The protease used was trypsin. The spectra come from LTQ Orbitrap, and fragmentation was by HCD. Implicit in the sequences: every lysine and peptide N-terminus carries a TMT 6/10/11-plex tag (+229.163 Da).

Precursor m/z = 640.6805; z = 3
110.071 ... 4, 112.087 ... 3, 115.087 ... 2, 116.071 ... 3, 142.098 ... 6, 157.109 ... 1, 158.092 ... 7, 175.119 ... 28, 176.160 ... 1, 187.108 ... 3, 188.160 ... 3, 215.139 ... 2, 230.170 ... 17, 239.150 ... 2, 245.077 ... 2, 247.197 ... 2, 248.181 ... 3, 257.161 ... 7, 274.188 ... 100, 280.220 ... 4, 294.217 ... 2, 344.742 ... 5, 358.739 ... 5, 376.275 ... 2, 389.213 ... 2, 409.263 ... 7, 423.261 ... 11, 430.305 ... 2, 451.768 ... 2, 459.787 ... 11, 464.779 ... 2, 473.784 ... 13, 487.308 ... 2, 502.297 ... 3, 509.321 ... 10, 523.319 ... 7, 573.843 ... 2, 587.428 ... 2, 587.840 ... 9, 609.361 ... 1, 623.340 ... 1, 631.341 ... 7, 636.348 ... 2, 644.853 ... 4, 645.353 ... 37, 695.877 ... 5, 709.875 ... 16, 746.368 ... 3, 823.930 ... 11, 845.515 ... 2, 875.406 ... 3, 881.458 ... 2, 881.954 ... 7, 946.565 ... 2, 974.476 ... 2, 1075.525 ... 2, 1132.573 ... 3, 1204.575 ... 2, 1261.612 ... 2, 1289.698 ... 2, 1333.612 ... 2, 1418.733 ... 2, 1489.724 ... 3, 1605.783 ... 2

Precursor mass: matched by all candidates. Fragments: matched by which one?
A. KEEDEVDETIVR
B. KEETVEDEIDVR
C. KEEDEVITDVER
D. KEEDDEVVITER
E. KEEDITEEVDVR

B - KEETVEDEIDVR. Matched b and y ions: 11 for A, 25 for B, 9 for C, 9 for D and 14 for E.

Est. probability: 99%
Annotation: 175.119 is y1, 274.188 is y2, 389.213 is y3, 502.297 is y4, 631.341 is y5, 746.368 is y6, 875.406 is y7, 974.476 is y8, 1075.525 is y9, 1204.575 is y10, 1333.612 is y11, 587.428 is b1, 294.217 is b1^2+, 358.739 is b2^2+, 845.515 is b3, 423.261 is b3^2+, 946.565 is b4, 473.784 is b4^2+, 523.319 is b5^2+, 587.840 is b6^2+, 1289.698 is b7, 645.353 is b7^2+, 1418.733 is b8, 709.875 is b8^2+, 823.930 is b10^2+, 157.109 is y1-H2O, 158.092 is y1-NH3, 257.161 is y2-NH3, 464.779 is b4-H2O^2+, 636.348 is b7-H2O^2+, 245.077 is int. ED, 112.087 is imm R-NH3, 230.170 is intact tag